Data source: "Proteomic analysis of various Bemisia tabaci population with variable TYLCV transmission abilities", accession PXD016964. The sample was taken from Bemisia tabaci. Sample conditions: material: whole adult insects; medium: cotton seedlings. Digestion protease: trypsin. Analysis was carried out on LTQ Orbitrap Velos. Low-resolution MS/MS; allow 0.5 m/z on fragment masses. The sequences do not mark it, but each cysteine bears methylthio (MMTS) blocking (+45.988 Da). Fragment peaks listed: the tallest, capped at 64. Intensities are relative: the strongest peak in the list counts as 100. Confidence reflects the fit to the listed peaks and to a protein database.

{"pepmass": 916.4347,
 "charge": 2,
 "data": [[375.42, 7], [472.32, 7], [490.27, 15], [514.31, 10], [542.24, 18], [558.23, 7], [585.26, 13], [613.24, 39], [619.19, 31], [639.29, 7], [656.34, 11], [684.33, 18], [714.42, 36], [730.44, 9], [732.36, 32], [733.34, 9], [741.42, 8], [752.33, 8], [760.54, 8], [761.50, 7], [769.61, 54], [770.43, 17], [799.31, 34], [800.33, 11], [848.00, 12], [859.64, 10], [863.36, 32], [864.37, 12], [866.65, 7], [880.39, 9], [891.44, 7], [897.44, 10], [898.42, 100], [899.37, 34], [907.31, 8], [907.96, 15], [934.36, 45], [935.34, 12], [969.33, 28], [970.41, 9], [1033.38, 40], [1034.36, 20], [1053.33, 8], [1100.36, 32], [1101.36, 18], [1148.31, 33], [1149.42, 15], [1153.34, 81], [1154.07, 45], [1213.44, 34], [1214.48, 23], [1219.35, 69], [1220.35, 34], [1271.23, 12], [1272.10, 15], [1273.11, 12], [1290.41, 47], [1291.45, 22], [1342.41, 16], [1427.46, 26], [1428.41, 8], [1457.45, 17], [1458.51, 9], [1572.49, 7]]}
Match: LYQHAADVAMIEDNNK
Chance of being right: 99%
Elemental formula: C78H122N22O27S; Theoretical neutral mass: 1830.8570 Da; Precursor error: -1.2 ppm; Intensity explained: 74%; Cleavages seen: 12 of 15; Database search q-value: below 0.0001; Organism: Bemisia tabaci; Precursor neutral mass: 1830.855 Da
Matched peaks: y4-H2O+ at 472.32; y4+ at 490.27; a4+ at 514.31; b4+ at 542.24; a5+ at 585.26; b5+ at 613.24; y5+ at 619.19; a6+ at 656.34; b6+ at 684.33; y13++ at 714.42; y6+ at 732.36; y6+ M+1 at 733.34; b7+ at 799.31; b7+ M+1 at 800.33; y15++ at 859.64; y7+ at 863.36; y7+ M+1 at 864.37; b8-H2O+ at 880.39; b8+ at 898.42; b8+ M+1 at 899.37; precursor-H2O++ at 907.31; y8+ at 934.36; y8+ M+1 at 935.34; b9+ at 969.33; b9+ M+1 at 970.41; y9+ at 1033.38; y9+ M+1 at 1034.36; b10+ at 1100.36; b10+ M+1 at 1101.36; y10+ at 1148.31; y10+ M+1 at 1149.42; b11+ at 1213.44; b11+ M+1 at 1214.48; y11+ at 1219.35; y11+ M+1 at 1220.35; y12+ at 1290.41; y12+ M+1 at 1291.45; b12+ at 1342.41; y13+ at 1427.46; y13+ M+1 at 1428.41; b13+ at 1457.45; b13+ M+1 at 1458.51